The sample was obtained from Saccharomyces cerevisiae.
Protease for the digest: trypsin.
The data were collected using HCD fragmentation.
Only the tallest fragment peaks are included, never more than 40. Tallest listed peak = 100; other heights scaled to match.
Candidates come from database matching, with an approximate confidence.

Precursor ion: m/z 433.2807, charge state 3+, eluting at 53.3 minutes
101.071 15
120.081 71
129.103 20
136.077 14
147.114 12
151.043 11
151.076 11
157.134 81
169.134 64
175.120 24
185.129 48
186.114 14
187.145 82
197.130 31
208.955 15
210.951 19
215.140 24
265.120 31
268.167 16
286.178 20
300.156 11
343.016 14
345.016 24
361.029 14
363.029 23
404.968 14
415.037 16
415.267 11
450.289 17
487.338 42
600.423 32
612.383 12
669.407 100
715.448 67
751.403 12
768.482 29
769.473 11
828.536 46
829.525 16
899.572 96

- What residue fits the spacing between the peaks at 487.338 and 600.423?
  The match is leucine or isoleucine (L/I): gap 113.085, residue mass 113.084.

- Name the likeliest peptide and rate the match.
  IATIALDIALKR
Posterior probability: 99%
Also possible: none

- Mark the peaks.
  a2 157.13
y1 175.12
b2 185.13
b3-H2O 268.17
b3 286.18
internal ALD 300.16
y8 2+ 450.29
y4 487.34
y5 600.42
y6 715.45
y7 828.54
y8 899.57

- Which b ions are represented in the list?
  b2 and b3.

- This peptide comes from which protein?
  Homoisocitrate dehydrogenase, mitochondrial (LYS12, P40495), residues 181 to 192.